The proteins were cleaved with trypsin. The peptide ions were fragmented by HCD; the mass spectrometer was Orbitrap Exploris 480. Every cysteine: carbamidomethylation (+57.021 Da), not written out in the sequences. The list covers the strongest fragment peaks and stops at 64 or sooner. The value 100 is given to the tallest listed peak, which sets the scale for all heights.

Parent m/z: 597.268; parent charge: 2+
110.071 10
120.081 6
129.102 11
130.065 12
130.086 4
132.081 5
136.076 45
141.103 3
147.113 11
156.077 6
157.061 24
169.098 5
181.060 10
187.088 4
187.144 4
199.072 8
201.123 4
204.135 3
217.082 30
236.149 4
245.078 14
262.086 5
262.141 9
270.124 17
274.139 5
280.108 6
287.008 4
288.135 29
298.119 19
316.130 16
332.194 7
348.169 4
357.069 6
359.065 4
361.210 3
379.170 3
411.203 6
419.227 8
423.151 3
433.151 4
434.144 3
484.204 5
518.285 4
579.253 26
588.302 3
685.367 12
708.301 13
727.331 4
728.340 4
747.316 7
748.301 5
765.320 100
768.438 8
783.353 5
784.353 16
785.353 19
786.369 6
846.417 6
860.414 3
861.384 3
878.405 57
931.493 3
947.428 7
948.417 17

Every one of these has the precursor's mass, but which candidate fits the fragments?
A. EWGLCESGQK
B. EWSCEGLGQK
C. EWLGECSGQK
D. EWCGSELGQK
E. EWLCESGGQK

C. Match counts for b and y ions: 6 for A, 4 for B, 8 for C, 4 for D and 5 for E.

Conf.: near certain
Assigned peaks: 129.102 [y1-H2O], 130.086 [y1-NH3], 147.113 [y1], 288.135 [a2], 298.119 [b2-H2O], 316.130 [b2], 332.194 [y3], 411.203 [b3-H2O], 419.227 [y4], 433.151 [int. CSGQ], 579.253 [y5], 708.301 [y6], 747.316 [y7-H2O], 748.301 [y7-NH3], 765.320 [y7], 861.384 [y8-NH3], 878.405 [y8]